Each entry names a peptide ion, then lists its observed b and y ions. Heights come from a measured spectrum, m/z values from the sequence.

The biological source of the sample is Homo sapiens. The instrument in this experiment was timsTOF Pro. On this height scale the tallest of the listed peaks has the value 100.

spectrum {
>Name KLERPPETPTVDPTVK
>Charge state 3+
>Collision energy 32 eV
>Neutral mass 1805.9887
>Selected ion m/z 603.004
# m/z | Rel. Int. | Ion
246.181 | 51 | y2
264.169 | 32 | b4^2
280.158 | 36 | y5^2
347.229 | 32 | y3
425.743 | 70 | b7^2
428.742 | 64 | y8^2
444.282 | 100 | y4
476.267 | 50 | b8^2
527.330 | 28 | b4
559.309 | 20 | y5
575.317 | 77 | b10^2
592.314 | 32 | y11^2
624.851 | 7 | b11^2
640.840 | 39 | y12^2
658.377 | 28 | y6
682.364 | 42 | b12^2
718.891 | 33 | y13^2
721.436 | 7 | b6
759.425 | 38 | y7
781.415 | 31 | b14^2
783.412 | 65 | y14^2
830.949 | 15 | b15^2
839.954 | 47 | y15^2
850.478 | 33 | b7
856.477 | 41 | y8
951.526 | 29 | b8
957.525 | 7 | y9
1149.626 | 26 | b10
}

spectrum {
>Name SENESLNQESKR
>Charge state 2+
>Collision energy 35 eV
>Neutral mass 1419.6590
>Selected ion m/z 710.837
# m/z | Rel. Int. | Ion
303.214 | 41 | y2
331.125 | 39 | b3
390.246 | 26 | y3
460.167 | 36 | b4
519.289 | 25 | y4
647.347 | 72 | y5
761.390 | 100 | y6
874.474 | 58 | y7
902.385 | 29 | b8
961.506 | 25 | y8
1090.549 | 21 | y9
1204.592 | 48 | y10
}

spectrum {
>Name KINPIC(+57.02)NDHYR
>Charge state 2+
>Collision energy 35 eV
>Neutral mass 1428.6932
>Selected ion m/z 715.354
# m/z | Rel. Int. | Ion
356.229 | 84 | b3
453.282 | 89 | b4
475.241 | 94 | y3
566.366 | 71 | b5
590.268 | 38 | y4
864.342 | 75 | y6
955.467 | 87 | b8
977.426 | 16 | y7
1074.479 | 54 | y8
1188.521 | 100 | y9
1255.589 | 19 | b10
1301.606 | 38 | y10
}

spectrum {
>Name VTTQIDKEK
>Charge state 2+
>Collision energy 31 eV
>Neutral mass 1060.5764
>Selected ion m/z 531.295
# m/z | Rel. Int. | Ion
404.250 | 100 | y3
519.277 | 86 | y4
543.314 | 14 | b5
632.361 | 12 | y5
658.341 | 75 | b6
760.420 | 14 | y6
861.468 | 68 | y7
915.478 | 35 | b8
962.515 | 47 | y8
}

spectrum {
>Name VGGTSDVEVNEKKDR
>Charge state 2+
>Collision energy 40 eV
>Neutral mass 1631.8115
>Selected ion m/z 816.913
# m/z | Rel. Int. | Ion
175.119 | 43 | y1
214.119 | 19 | b3
290.146 | 19 | y2
315.166 | 18 | b4
402.198 | 45 | b5
418.241 | 44 | y3
517.225 | 100 | b6
546.336 | 25 | y4
616.294 | 37 | b7
675.378 | 42 | y5
745.336 | 17 | b8
789.421 | 48 | y6
844.405 | 16 | b9
888.490 | 86 | y7
1017.532 | 50 | y8
1087.490 | 14 | b11
1116.601 | 61 | y9
1215.585 | 30 | b12
1231.628 | 32 | y10
1318.660 | 8 | y11
1419.707 | 26 | y12
1458.707 | 22 | b14
}

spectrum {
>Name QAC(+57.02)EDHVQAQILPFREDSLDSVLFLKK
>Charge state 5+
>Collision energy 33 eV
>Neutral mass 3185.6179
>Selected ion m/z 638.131
# m/z | Rel. Int. | Ion
275.208 | 76 | y2
324.726 | 77 | y5^2
388.292 | 40 | y3
520.217 | 100 | b9^2
535.360 | 81 | y4
584.246 | 57 | b10^2
648.444 | 61 | y5
697.330 | 52 | b12^2
697.382 | 79 | y12^2
741.262 | 79 | b6
747.513 | 14 | y6
834.545 | 43 | y7
949.572 | 46 | y8
954.035 | 52 | y16^2
968.389 | 62 | b8
1010.578 | 14 | y17^2
1019.476 | 50 | b17^2
1074.607 | 52 | y18^2
1167.485 | 24 | b10
}